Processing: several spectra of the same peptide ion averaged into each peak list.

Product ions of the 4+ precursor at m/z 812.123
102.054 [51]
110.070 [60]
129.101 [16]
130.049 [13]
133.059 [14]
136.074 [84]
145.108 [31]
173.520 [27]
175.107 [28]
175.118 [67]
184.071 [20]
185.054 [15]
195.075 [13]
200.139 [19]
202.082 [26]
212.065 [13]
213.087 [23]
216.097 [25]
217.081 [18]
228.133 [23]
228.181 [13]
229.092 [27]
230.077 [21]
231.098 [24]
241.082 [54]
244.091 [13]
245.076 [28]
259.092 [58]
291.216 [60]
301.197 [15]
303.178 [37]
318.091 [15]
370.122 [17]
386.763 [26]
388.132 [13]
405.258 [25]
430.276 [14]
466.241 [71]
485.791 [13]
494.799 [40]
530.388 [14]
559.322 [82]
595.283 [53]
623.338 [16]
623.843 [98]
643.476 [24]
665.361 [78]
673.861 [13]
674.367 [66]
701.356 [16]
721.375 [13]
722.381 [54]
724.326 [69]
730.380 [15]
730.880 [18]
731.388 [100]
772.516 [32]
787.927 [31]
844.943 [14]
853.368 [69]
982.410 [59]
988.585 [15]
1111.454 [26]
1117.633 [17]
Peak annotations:
102.054,E immonium
136.074,Y immonium
145.108,tag ion
175.118,y1
184.071,int(NS-H2O)
200.139,int(NI-CO)
202.082,int(NS)
213.087,int(ET-H2O)
216.097,int(TN)
217.081,int(ES)
228.133,int(NI)
231.098,int(ET)
241.082,int(EE-H2O)
245.076,int(DE)
259.092,int(EE)
303.178,y2
318.091,int(SDD)
370.122,int(EEE-H2O)
386.763,b4²⁺
388.132,int(EEE)
430.276,b5²⁺
466.241,y3
485.791,b6-H2O²⁺
494.799,b6²⁺
530.388,b2
559.322,b7²⁺
595.283,y4
623.843,b8²⁺
643.476,b3
665.361,b9-H2O²⁺
674.367,b9²⁺
722.381,b10-H2O²⁺
724.326,y5
731.388,b10²⁺
772.516,b4
787.927,b11²⁺
844.943,b12²⁺
853.368,y6
982.410,y7
988.585,b6
1111.454,y8
1117.633,b7
Sequences that fit:
1. (itraq4)-K(itraq4)IIESEEETNINSDDEEEEEEYQR - 99%
Modifications: an iTRAQ 4-plex tag on the N-terminus and an iTRAQ 4-plex tag on K1
Cleavages seen: 19 of 23

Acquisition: The sample under study is from Plasmodium falciparum. Ion dissociation was performed by HCD.